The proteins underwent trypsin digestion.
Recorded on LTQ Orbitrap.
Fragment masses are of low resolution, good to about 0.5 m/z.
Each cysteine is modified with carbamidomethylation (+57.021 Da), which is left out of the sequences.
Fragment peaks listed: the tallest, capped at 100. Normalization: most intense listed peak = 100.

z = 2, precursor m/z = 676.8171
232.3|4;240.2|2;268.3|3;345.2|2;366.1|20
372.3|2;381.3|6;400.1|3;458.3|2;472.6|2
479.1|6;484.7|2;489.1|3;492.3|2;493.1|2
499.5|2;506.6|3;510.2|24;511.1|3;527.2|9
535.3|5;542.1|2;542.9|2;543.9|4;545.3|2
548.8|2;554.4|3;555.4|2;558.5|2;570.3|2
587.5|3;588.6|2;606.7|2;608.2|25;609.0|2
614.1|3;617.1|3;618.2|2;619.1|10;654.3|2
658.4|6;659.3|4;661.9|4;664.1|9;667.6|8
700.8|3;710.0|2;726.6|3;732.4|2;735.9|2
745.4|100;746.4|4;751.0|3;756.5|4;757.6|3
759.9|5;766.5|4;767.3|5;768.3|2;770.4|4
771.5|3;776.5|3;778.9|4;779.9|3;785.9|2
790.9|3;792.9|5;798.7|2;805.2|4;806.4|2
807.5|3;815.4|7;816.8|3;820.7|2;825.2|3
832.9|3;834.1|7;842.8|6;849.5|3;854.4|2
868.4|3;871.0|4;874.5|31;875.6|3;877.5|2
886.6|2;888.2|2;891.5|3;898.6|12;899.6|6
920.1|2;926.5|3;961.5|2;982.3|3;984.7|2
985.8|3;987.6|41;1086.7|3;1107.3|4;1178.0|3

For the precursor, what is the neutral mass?
M = (m/z − 1.00728) × 2 = 1351.620 Da.

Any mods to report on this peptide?
Yes, record phosphorylation on S1.

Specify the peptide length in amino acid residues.
11 amino acid residues.

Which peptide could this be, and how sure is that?
S[Phospho]VVLEPICEAR
Posterior probability: 99%
Could also be: none found

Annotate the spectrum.
268.3 is b3-H3PO4, 366.1 is b3, 381.3 is b4-H3PO4, 479.1 is b4, 510.2 is b5-H3PO4, 511.1 is b5-H3PO4 M+1, 535.3 is y4, 608.2 is b5, 609.0 is b5 M+1, 745.4 is y6, 746.4 is y6 M+1, 874.5 is y7, 875.6 is y7 M+1, 987.6 is y8

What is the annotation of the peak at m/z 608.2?
For m/z 608.2, the assignment is b5: the first 5 residues (SVVLE), charge 1+.

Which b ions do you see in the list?
b3, b4 and b5.

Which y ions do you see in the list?
y4, y6, y7 and y8.

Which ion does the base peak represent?
m/z 745.4 is identified as y6, representing the last 6 residues (PICEAR), charge 1+.